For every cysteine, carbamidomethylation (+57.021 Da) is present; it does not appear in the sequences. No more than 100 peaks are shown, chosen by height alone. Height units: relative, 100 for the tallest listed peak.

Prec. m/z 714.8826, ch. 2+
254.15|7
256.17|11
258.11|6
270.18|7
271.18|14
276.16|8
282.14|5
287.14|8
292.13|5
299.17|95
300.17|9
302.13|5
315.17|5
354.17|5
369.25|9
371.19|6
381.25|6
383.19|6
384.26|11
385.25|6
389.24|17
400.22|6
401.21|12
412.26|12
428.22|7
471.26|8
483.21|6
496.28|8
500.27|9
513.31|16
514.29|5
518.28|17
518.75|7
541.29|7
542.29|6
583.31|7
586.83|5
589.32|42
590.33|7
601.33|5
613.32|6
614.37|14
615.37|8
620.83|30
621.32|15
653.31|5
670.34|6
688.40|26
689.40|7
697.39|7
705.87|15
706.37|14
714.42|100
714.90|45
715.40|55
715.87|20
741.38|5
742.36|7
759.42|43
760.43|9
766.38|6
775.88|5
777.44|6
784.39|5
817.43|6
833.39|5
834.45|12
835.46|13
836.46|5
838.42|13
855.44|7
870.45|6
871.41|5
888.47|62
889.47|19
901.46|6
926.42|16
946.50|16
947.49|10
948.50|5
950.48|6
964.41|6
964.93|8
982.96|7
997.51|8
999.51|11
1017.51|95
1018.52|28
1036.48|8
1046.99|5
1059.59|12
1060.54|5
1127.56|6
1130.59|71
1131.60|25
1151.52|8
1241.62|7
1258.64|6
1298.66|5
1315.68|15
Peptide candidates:
  LGQLEEAVAELEK | secure
Modifications: none
Molecular formula: C62H105N15O23
Share of listed intensity explained: 54%
Bonds covered: 11 of 12
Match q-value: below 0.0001
From protein: MJ0042 family finger-like domain/tetratricopeptide repeat protein (MXAN_1942, Q1DAZ3)
Observed mass: 1427.751 Da
Order not shown by the fragments: E12-K13
Peaks accounted for:
y2: 276.16
y3: 389.24
y4: 518.28
y5: 589.32
y6: 688.40
y7: 759.42
y8: 888.47
y9: 1017.51
y10: 1130.59
y11: 1258.64
y12: 1315.68
b3: 299.17
b4: 412.26
b5: 541.29
b6: 670.34
b7: 741.38
y4-H2O: 500.27
y8-H2O: 870.45
y9-H2O: 999.51
y11-NH3: 1241.62
y11-H2O 2+: 620.83
y12-NH3: 1298.66
b3-NH3: 282.14
b6-NH3: 653.31
a3: 271.18
a4: 384.26
prec-H2O 2+: 705.87
int(QLE): 371.19
int(GQLE): 428.22
b3 13C: 300.17
y5 13C: 590.33
y6 13C: 689.40
prec-H2O 2+ 13C: 706.37
y7 13C: 760.43
y8 13C: 889.47
y9 13C: 1018.52
y10 13C: 1131.60
Probably co-isolated: GTGVISAEDAIEYGYTGPALR, 3+, precursor 714.02. Ions: b4 315.17, y5 513.31, y6 614.37, y8 834.45, y9 997.51

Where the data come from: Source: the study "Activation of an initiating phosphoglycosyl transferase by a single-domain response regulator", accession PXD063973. The sample material stems from Myxococcus xanthus DK 1622. Sample details: strain: DK1622 background; material: cells. The proteins had been digested by trypsin. The instrument in this experiment was Orbitrap Exploris 480; ions were fragmented by HCD.